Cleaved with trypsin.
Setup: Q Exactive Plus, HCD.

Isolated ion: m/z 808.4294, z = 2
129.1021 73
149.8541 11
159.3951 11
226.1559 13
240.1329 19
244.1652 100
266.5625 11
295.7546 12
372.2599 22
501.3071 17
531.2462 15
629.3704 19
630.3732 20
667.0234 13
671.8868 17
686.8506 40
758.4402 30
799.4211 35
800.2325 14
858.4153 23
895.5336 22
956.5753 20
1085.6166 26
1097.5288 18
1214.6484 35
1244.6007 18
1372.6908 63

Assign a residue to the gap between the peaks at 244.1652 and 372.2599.
Measured gap 128.0947 versus residue mass 128.0950: a match to lysine (K).

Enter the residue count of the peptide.
Residues: 14.

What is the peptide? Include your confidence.
SGEKEEVVKEEKPK - almost certain, 99%

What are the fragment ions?
129.1021: y1-18
226.1559: y2-18
244.1652: y2
372.2599: y3
501.3071: y4
531.2462: b5
671.8868: y11^2
686.8506: b12^2
758.4402: y6
799.4211: precursor-18^2
858.4153: b8
956.5753: y8
1085.6166: y9
1214.6484: y10
1244.6007: b11
1372.6908: b12